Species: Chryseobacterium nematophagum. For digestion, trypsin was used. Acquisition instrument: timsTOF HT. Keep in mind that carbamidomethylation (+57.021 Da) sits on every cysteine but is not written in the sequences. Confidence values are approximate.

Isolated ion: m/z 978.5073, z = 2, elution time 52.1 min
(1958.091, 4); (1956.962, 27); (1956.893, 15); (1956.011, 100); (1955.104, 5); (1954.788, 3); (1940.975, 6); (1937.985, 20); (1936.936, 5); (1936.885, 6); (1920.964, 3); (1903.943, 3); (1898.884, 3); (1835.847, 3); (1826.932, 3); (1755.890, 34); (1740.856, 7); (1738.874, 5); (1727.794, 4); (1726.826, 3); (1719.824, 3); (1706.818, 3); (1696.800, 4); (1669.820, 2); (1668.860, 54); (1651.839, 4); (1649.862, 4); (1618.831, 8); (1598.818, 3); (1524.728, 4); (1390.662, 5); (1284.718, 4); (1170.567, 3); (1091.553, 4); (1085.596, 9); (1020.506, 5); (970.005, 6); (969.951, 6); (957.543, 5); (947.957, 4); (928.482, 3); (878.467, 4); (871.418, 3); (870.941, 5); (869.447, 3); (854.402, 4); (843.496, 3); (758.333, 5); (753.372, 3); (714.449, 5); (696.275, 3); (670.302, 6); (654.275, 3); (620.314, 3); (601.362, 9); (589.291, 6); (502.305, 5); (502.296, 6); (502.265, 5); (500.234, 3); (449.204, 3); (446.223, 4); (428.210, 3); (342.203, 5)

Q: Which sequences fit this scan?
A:
* SLSPDGNSIQNEIVN(deam)VIR (95%)

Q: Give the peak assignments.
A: int EIV 342.203; b5 500.234; y4 502.296; y5 601.362; b7-17 654.275; y6 714.449; b8 758.333; y7 843.496; y16-18^2 869.447; b9 871.418; y8 957.543; y9 1085.596; y15-17 1651.839; y15 1668.860; y16-17 1738.874; y16 1755.890; prec 1956.011

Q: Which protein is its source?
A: Serine protease (D1632_04990, A0A3M7LCP5), residues 89 to 106.